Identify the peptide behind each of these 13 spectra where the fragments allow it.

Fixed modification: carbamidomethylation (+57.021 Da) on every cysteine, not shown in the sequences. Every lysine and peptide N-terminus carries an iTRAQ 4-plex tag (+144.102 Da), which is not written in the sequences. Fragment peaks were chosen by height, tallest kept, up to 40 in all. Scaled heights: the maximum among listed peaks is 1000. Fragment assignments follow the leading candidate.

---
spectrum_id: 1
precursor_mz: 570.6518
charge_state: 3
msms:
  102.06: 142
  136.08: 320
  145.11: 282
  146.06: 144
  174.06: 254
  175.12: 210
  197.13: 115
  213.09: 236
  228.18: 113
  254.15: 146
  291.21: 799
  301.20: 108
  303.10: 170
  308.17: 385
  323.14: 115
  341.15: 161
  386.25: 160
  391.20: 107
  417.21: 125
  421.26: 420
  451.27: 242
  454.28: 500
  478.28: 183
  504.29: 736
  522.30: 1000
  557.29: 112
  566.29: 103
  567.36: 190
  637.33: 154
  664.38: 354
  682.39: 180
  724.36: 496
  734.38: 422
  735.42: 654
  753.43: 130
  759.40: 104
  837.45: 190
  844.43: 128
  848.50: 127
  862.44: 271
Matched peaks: none made
Proposed peptides: no reliable match

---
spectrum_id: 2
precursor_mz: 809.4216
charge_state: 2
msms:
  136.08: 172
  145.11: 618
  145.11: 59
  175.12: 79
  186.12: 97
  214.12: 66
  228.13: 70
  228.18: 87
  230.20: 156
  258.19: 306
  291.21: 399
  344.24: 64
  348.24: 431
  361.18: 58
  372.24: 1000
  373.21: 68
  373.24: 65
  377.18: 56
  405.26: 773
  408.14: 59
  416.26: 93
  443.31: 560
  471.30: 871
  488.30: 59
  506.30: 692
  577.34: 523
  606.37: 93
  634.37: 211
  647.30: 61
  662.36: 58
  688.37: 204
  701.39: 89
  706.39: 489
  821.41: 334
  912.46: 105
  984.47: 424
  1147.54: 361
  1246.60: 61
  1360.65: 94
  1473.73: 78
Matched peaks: {"291.21": "y1 +K", "348.24": "y2 +G", "405.26": "y3 +G", "506.30": "y4 +T", "577.34": "y5 +A", "706.39": "y6 +E", "821.41": "y7 +N(deam)", "984.47": "y8 +Y", "1147.54": "y9 +Y", "1246.60": "y10 +V", "1360.65": "y11 +N", "258.19": "b1 +I", "372.24": "b2 +N", "471.30": "b3 +V", "634.37": "b4 +Y", "912.46": "b6 +YN(deam)", "488.30": "y4-H2O", "688.37": "y6-H2O", "230.20": "a1", "344.24": "a2", "443.31": "a3", "606.37": "a4", "186.12": "internal-NV-CO", "214.12": "internal-NV", "377.18": "internal-NVY", "408.14": "internal-YN(deam)E", "136.08": "imm. Y", "145.11": "tag ion"}
Proposed peptides:
1. INVYYN(deam)EATGGK	0.99

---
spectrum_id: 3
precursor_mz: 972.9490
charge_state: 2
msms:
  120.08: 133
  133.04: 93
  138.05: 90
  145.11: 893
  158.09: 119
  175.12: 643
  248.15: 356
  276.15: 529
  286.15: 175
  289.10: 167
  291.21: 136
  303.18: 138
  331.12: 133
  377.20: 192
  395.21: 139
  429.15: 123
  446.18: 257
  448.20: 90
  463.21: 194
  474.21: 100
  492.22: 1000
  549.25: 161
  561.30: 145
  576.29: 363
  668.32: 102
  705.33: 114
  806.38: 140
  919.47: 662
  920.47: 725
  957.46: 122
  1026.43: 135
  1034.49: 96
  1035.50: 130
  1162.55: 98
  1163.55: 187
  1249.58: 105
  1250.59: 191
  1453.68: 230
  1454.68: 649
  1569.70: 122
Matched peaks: {"175.12": "y1 +R", "303.18": "y2 +Q", "463.21": "y3 +C", "576.29": "y4 +I", "705.33": "y5 +E", "806.38": "y6 +T", "919.47": "y7 +L", "1034.49": "y8 +D", "1162.55": "y10 +GA", "1249.58": "y11 +S", "1453.68": "y13 +GF", "276.15": "b1 +M", "377.20": "b2 +T", "492.22": "b3 +N(deam)", "549.25": "b4 +G", "1026.43": "b9", "158.09": "y1-NH3", "286.15": "y2-NH3", "446.18": "y3-NH3", "474.21": "b3-H2O", "248.15": "a1", "289.10": "internal-CQ", "331.12": "internal-SGAD", "120.08": "imm. F", "133.04": "imm. C(cam)", "145.11": "tag ion", "920.47": "y7 isotope"}
Proposed peptides:
1. MTN(deam)GFSGADLTEICQR	0.99

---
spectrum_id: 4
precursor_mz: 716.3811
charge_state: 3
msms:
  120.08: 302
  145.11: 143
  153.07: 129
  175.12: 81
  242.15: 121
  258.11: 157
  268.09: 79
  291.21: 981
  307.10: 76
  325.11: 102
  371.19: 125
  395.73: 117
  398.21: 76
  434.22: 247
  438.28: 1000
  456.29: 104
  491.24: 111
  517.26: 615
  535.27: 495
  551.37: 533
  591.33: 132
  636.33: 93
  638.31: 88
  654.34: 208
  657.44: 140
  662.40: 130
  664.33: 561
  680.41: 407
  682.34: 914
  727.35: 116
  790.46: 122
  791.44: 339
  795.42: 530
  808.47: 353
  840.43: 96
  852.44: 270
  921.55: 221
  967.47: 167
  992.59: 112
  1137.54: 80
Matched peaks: {"291.21": "y1 +K", "438.28": "y2 +F", "551.37": "y3 +L", "680.41": "y4 +E", "808.47": "y5 +Q", "921.55": "y6 +I", "992.59": "y7 +A", "434.22": "b3 +MSA", "535.27": "b4 +T", "682.34": "b5 +F", "795.42": "b6 +I", "852.44": "b7 +G", "967.47": "b8 +N(deam)", "662.40": "y4-H2O", "790.46": "y5-H2O", "791.44": "y5-NH3", "395.73": "y5-H2O++", "517.26": "b4-H2O", "664.33": "b5-H2O", "1137.54": "b10-H2O", "654.34": "a5", "242.15": "internal-IQ", "258.11": "internal-QE", "371.19": "internal-IQE", "120.08": "imm. F", "145.11": "tag ion"}
Proposed peptides:
1. MSATFIGN(deam)STAIQELFK	0.90

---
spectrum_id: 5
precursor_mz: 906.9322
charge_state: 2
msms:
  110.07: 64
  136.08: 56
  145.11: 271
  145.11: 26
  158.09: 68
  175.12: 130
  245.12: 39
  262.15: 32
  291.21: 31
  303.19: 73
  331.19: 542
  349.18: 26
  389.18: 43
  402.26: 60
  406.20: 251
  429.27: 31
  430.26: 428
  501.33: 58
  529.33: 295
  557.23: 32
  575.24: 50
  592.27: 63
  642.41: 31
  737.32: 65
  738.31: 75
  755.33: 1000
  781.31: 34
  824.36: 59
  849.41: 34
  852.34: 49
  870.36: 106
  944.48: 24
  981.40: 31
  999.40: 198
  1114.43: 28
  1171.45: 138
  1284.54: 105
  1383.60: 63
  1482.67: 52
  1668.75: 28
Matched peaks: {"175.12": "y1 +R", "262.15": "y2 +S", "349.18": "y3 +S", "406.20": "y4 +G", "592.27": "y6 +GE", "755.33": "y7 +Y", "870.36": "y8 +N(deam)", "999.40": "y9 +E", "1114.43": "y10 +D", "1171.45": "y11 +G", "1284.54": "y12 +I", "1383.60": "y13 +V", "1482.67": "y14 +V", "331.19": "b1 +W", "430.26": "b2 +V", "529.33": "b3 +V", "642.41": "b4 +I", "158.09": "y1-NH3", "245.12": "y2-NH3", "389.18": "y4-NH3", "575.24": "y6-NH3", "737.32": "y7-H2O", "738.31": "y7-NH3", "852.34": "y8-H2O", "981.40": "y9-H2O", "303.19": "a1", "402.26": "a2", "501.33": "a3", "136.08": "imm. Y", "145.11": "tag ion"}
Proposed peptides:
1. WVVIGDEN(deam)YGEGSSR	0.99

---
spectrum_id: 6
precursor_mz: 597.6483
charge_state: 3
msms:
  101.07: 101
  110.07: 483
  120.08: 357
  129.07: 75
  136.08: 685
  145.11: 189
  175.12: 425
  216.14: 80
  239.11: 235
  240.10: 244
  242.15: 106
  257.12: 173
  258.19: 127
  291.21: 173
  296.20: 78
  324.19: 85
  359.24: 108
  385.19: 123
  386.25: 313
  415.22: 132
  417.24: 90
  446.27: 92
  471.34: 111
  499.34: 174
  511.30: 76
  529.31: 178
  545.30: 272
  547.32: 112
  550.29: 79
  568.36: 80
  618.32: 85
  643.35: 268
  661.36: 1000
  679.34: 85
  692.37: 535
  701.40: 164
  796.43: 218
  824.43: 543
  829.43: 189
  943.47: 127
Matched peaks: {"175.12": "y1 +R", "417.24": "y3 +IE", "545.30": "y4 +Q", "692.37": "y5 +F", "829.43": "y6 +H", "415.22": "y6++", "943.47": "y7 +N", "216.14": "b1 +A", "386.25": "b3 +LG", "499.34": "b4 +I", "701.40": "b6 +SN(deam)", "568.36": "b5-H2O", "679.34": "b11-NH3++", "471.34": "a4", "242.15": "internal-QI", "101.07": "imm. Q", "110.07": "imm. H", "120.08": "imm. F", "145.11": "tag ion"}
Proposed peptides:
1. ALGISN(deam)FNHFQIER	0.98

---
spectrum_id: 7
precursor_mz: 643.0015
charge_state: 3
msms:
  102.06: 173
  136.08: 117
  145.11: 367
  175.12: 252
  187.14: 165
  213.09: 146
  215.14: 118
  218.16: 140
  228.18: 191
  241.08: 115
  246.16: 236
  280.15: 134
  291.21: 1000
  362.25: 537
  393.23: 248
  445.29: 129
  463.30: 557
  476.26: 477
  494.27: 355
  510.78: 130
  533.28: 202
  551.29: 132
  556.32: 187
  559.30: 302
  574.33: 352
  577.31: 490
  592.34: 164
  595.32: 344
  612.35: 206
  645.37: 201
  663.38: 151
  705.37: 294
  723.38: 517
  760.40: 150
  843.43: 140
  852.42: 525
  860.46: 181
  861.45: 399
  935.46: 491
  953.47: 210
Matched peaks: {"291.21": "y1 +K", "362.25": "y2 +A", "463.30": "y3 +T", "592.34": "y4 +E", "663.38": "y5 +A", "760.40": "y6 +N(-nh3)", "861.45": "y7 +T", "246.16": "b1 +T", "393.23": "b2 +F", "494.27": "b3 +T", "595.32": "b4 +T", "723.38": "b5 +Q", "852.42": "b6 +E", "953.47": "b7 +T", "445.29": "y3-H2O", "574.33": "y4-H2O", "645.37": "y5-H2O", "843.43": "y7-H2O", "476.26": "b3-H2O", "577.31": "b4-H2O", "705.37": "b5-H2O", "935.46": "b7-H2O", "218.16": "a1", "187.14": "internal-TI-CO", "215.14": "internal-TI", "102.06": "imm. E", "145.11": "tag ion"}
Proposed peptides:
1. TFTTQETITN(-nh3)AETAK	0.75

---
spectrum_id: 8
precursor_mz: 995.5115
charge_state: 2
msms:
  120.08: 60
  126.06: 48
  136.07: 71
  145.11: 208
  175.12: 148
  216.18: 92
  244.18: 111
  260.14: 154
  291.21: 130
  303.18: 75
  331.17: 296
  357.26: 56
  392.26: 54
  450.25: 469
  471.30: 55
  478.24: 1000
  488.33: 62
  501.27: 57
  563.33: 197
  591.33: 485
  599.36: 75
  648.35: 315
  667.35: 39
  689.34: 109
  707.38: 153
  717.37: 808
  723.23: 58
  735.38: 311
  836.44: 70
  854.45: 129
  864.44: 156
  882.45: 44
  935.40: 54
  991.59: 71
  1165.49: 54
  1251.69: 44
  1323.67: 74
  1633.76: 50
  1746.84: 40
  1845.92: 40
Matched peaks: {"291.21": "y1 +K", "392.26": "y2 +T", "667.35": "y5 +GMS", "935.40": "y7 +MD(na)", "1165.49": "y9 +TE", "1633.76": "y13", "1746.84": "y14 +I", "244.18": "b1 +V", "357.26": "b2 +I", "471.30": "b3 +N", "599.36": "b4 +Q", "1323.67": "b10", "216.18": "a1", "145.11": "tag ion"}
Proposed peptides:
1. VINQILTEMDGMSTK, carrying a sodium ion in place of a proton (+21.982 Da) at an undetermined site	0.40

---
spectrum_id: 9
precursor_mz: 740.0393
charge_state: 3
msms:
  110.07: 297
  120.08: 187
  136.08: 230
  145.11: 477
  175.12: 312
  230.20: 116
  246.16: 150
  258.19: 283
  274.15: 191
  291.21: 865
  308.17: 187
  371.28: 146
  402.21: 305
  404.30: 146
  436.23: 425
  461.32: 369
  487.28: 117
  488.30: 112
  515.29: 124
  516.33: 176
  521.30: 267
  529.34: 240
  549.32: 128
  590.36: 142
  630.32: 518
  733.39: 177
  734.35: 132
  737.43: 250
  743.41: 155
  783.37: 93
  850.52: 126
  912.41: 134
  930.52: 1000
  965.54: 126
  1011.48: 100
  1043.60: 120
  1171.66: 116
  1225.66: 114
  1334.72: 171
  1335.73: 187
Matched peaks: {"291.21": "y1 +K", "521.30": "y3 +TE", "783.37": "y12++", "258.19": "b1 +L", "488.30": "b3-H2O", "230.20": "a1", "734.35": "prec-NH3+++", "110.07": "imm. H", "120.08": "imm. F", "145.11": "tag ion"}
Proposed peptides:
1. LFTFHADICTLPDTEK with a sodium ion in place of a proton (+21.982 Da) (unlocalised)	0.40

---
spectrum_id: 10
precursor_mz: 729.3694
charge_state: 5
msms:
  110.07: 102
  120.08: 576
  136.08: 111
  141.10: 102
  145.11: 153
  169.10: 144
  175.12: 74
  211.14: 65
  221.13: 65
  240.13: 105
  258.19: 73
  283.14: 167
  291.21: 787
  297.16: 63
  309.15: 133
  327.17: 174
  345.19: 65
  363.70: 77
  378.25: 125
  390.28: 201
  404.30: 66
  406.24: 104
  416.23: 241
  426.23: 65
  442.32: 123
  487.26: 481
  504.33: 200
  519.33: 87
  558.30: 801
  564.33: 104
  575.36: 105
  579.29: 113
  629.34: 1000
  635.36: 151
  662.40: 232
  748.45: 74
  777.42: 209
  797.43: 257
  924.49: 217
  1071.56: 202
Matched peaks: {"291.21": "y1 +K", "390.28": "y2 +V", "504.33": "y3 +N", "575.36": "y4 +A", "662.40": "y5 +S", "777.42": "y6 +D", "924.49": "y7 +F", "1071.56": "y8 +F", "345.19": "b2 +AE", "416.23": "b3 +A", "487.26": "b4 +A", "558.30": "b5 +A", "629.34": "b6 +A", "797.43": "b8 +PA", "141.10": "internal-AP-CO", "169.10": "internal-AP", "240.13": "internal-AAP", "283.14": "internal-PGQ", "297.16": "internal-PAAG", "309.15": "internal-PTQ-H2O", "327.17": "internal-PTQ", "426.23": "internal-PTQV", "120.08": "imm. F", "145.11": "tag ion"}
Proposed peptides:
1. AEAAAAPAPAAGPGQMSFTFASPTQVFFDSANVK	0.90

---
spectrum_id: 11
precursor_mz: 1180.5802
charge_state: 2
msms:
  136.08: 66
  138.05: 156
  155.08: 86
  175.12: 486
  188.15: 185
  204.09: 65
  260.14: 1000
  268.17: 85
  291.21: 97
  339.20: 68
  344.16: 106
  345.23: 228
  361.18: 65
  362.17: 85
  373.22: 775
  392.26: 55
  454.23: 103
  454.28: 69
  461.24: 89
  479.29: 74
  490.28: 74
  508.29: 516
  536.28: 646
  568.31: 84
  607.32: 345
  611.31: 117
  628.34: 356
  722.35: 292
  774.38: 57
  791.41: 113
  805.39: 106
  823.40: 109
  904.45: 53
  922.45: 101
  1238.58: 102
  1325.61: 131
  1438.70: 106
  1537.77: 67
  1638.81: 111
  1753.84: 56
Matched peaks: {"175.12": "y1 +R", "361.18": "y3 +AD", "628.34": "y6 +PGI", "791.41": "y7 +Y", "1238.58": "y12", "1325.61": "y13 +S", "1537.77": "y15 +VL", "1638.81": "y16 +T", "1753.84": "y17 +N(deam)", "260.14": "b1 +D", "373.22": "b2 +L", "536.28": "b3 +Y", "607.32": "b4 +A", "722.35": "b5 +N(deam)", "823.40": "b6 +T", "344.16": "y3-NH3", "611.31": "y6-NH3", "774.38": "y7-NH3", "805.39": "b6-H2O", "904.45": "b7-H2O", "345.23": "a2", "508.29": "a3", "155.08": "internal-PG", "268.17": "internal-PGI", "339.20": "internal-PGIA", "454.23": "internal-PGIAD", "136.08": "imm. Y"}
Proposed peptides:
1. DLYAN(deam)TVLSGGTTMYPGIADR	0.50
2. DLYAN(deam)TVLSGGTTMYPGLADR	0.50
The I/L forms fit the peaks equally well.

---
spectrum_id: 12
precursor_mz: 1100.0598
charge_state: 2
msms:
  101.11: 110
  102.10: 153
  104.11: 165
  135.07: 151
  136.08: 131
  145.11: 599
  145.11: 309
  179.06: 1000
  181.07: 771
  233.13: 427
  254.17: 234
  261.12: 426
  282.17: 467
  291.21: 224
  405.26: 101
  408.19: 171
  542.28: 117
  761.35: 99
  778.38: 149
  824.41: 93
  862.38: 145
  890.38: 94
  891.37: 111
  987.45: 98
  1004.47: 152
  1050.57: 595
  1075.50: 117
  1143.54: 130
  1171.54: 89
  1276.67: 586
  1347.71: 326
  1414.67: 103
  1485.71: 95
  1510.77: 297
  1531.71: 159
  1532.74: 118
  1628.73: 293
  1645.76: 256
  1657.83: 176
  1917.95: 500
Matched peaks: {"291.21": "y1 +K", "405.26": "y2 +N", "1276.67": "y9", "1347.71": "y10 +A", "1510.77": "y11 +Y", "1657.83": "y12 +F", "1917.95": "y14 +PY", "282.17": "b1 +H", "542.28": "b3 +PY", "1171.54": "b8", "254.17": "a1", "1143.54": "a8", "408.19": "internal-PYF", "136.08": "imm. Y", "145.11": "tag ion"}
Proposed peptides:
1. HPYFYAPELLYYANK and a sodium ion in place of a proton (+21.982 Da), position not fixed by the fragments	0.90

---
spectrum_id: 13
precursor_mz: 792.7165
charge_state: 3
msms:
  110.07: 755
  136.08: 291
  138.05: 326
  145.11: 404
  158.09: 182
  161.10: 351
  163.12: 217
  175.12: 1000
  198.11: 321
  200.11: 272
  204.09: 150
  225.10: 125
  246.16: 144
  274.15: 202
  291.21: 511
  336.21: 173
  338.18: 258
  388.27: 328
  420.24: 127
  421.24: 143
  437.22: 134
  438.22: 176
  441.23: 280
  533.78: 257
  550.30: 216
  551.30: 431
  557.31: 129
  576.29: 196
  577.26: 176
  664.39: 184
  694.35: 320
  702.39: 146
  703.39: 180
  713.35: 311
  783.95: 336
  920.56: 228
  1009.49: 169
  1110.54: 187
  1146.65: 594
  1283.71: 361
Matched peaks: {"175.12": "y1 +R", "694.35": "y5", "1009.49": "y8 +SLD", "1110.54": "y9 +T", "420.24": "b2 +FQ", "576.29": "b4 +SS(-h2o)", "713.35": "b5 +H", "577.26": "b9++", "158.09": "y1-NH3", "110.07": "imm. H", "136.08": "imm. Y", "145.11": "tag ion"}
Proposed peptides:
1. FQSS(-h2o)HHSTDITSLDQYVER	0.10
2. FQS(-h2o)SHHSTDITSLDQYVER	0.10
3. FQSSHHST(-h2o)DITSLDQYVER	0.05
Same sequence; the site is what is uncertain.

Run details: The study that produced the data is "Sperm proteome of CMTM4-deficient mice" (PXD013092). The sample comes from Mus musculus. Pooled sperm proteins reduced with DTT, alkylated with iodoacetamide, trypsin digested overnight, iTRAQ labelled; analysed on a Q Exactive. Sample conditions: material: sperm; itraq mix: Cmtm4 knockout and wild type. Cleaved with trypsin. Acquisition instrument: Q Exactive.